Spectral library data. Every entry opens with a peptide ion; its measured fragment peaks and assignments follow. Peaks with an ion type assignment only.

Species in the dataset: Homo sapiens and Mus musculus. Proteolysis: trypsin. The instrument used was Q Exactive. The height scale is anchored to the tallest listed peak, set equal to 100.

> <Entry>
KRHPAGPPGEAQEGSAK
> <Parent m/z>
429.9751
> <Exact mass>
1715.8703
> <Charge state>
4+
质荷比,相对强度,归属
129.103,100,y1-H2O
130.087,16,y1-NH3
147.113,27,y1
155.082,11,internal GP
218.150,11,y2
324.191,27,b6++
362.204,33,y4
372.717,50,b7++
421.244,14,b8++
449.755,71,b9++
473.237,12,y5-H2O
491.247,39,y5
514.277,86,b10++
549.794,22,b11++
601.294,13,y6-H2O
602.276,33,y6-NH3
619.305,55,y6
647.378,9,b6
690.341,14,y7
Estimated confidence: 99%

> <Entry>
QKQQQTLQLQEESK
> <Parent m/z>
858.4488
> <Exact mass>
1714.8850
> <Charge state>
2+
质荷比,相对强度,归属
129.102,38,y1-H2O
147.113,11,y1
234.144,23,y2
239.149,36,b2-H2O
240.133,30,b2-NH3
345.176,9,y3-H2O
363.187,10,y3
385.218,17,b3
492.229,20,y4
496.255,7,b4-NH3
620.290,17,y5
733.375,24,y6
849.447,44,precursor-H2O++
849.944,100,precursor-NH3++
861.432,19,y7
974.518,18,y8
1075.557,18,y9
1186.606,7,y10-NH3
1203.621,13,y10
1314.664,11,y11-NH3
1331.693,11,y11
1332.697,15,y11 13C
1442.725,7,y12-NH3
1443.727,9,y12-NH3 13C
1459.758,11,y12
Estimated confidence: 99%

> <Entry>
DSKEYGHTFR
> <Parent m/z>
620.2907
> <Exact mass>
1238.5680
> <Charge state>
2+
质荷比,相对强度,归属
102.056,14,E immonium
110.072,24,H immonium
120.081,17,F immonium
175.119,53,y1
313.152,15,b3-H2O
442.194,21,b4-H2O
460.204,31,b4
519.264,32,y8++
560.293,14,y4
617.316,54,y5
780.380,100,y6
909.422,86,y7
Estimated confidence: 99%

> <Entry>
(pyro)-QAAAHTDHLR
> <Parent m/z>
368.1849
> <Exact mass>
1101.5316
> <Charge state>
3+
质荷比,相对强度,归属
84.045,40,a1
86.097,58,L/I immonium
110.072,100,H immonium
112.087,17,R-NH3 immonium
115.087,30,internal AA-CO
143.081,13,internal AA
155.082,83,a2
175.119,48,y1
183.077,20,b2
209.104,24,internal AH
213.135,19,y3++
226.119,12,a3
283.816,16,y7+++
288.203,32,y2
307.496,24,y8+++
321.172,14,y5++
380.696,55,y6-H2O++
389.701,72,y6++
416.215,22,y7-H2O++
425.218,32,y7++
425.264,25,y3
460.739,33,y8++
540.290,16,y4
641.337,53,y5
Estimated confidence: 99%